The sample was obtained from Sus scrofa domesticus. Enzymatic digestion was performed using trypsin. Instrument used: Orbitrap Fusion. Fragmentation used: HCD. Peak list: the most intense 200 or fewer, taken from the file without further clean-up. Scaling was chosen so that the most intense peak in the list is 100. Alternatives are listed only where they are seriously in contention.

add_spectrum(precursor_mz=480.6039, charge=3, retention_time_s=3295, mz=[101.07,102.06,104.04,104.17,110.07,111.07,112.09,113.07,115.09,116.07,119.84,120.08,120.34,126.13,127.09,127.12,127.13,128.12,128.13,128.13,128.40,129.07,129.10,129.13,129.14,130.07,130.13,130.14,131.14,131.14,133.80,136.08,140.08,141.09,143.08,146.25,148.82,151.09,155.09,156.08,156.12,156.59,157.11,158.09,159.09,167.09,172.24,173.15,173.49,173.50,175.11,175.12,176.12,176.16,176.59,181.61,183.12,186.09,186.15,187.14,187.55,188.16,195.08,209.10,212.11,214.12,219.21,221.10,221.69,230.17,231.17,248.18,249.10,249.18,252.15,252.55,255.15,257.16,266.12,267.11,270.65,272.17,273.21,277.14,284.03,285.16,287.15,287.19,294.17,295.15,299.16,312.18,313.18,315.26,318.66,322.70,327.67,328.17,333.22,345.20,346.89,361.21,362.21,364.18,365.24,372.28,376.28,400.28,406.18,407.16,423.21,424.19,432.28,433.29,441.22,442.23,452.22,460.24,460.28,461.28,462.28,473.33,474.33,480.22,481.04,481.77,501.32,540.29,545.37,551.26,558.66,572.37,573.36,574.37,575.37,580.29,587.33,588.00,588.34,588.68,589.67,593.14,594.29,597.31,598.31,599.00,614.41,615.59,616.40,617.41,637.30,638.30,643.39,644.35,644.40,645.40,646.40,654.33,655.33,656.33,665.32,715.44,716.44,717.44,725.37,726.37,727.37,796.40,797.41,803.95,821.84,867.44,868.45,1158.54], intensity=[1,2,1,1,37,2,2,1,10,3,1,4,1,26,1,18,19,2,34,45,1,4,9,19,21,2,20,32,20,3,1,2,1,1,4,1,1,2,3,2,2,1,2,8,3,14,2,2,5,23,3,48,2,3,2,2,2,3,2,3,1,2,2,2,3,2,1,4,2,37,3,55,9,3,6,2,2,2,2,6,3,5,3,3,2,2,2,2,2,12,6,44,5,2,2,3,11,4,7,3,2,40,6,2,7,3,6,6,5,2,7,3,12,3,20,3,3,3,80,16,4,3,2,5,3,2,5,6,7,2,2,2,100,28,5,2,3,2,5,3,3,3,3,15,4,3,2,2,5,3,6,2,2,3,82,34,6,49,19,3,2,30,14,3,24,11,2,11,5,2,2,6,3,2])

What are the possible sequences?
(+229.16)-MVLAAAGGVEHR (near certain, 99%)

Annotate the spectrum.
y_1+ (175.12); y_2+ (312.18); y_2++ (156.59); y_3+ (441.22); y_4+ (540.29); y_4++ (270.65); y_5+ (597.31); y_5++ (299.16); y_6+ (654.33); y_6++ (327.67); y_7+ (725.37); y_8+ (796.40); y_9+ (867.44); b_1+ (361.21); b_2+ (460.28); b_3+ (573.36); b_4+ (644.40); b_5+ (715.44); y_1-H2O+ (157.11); y_1-NH3+ (158.09); y_2-H2O+ (294.17); y_2-NH3+ (295.15); y_3-H2O+ (423.21); y_3-NH3+ (424.19); y_3-H2O++ (212.11); y_5-NH3+ (580.29); y_6-NH3+ (637.30); y_6-H2O++ (318.66); a_1+ (333.22); a_2+ (432.28); a_3+ (545.37); a_4+ (616.40); int(AG-CO) (101.07); int(AA-CO) (115.09); int(AG) (129.07); int(AA) (143.08); int(AGG) (186.09); int(AAA) (214.12); int(EH-H2O) (249.10); int(EH) (267.11); int(AGGV) (285.16); imm. E (102.06); imm. H (110.07); imm. R-NH3 (112.09); whole tag (230.17); reporter (126.13); reporter (127.12); reporter (127.13); reporter (128.12); reporter (128.13); reporter (128.13); reporter (129.13); reporter (129.14); reporter (130.13); reporter (130.14); reporter (131.14); reporter (131.14); imm. H isotope (111.07); y_1+ isotope (176.12); whole tag isotope (231.17); y_2+ isotope (313.18); y_6++ isotope (328.17); b_1+ isotope (362.21); a_2+ isotope (433.29); y_3+ isotope (442.23); b_2+ isotope (461.28); b_3+ isotope (574.37); b_3+ 2nd isotope (575.37); y_5+ isotope (598.31); a_4+ isotope (617.41); y_6-NH3+ isotope (638.30); b_4+ isotope (645.40); b_4+ 2nd isotope (646.40); y_6+ isotope (655.33); y_6+ 2nd isotope (656.33); b_5+ isotope (716.44); b_5+ 2nd isotope (717.44); y_7+ isotope (726.37); y_7+ 2nd isotope (727.37); y_8+ isotope (797.41); y_9+ isotope (868.45)

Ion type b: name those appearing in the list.
b1, b2, b3, b4 and b5.

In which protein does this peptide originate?
Cytochrome b-c1 complex subunit 1, mitochondrial (UQCRC1, A0A4X1T0P2), residues 237 to 248.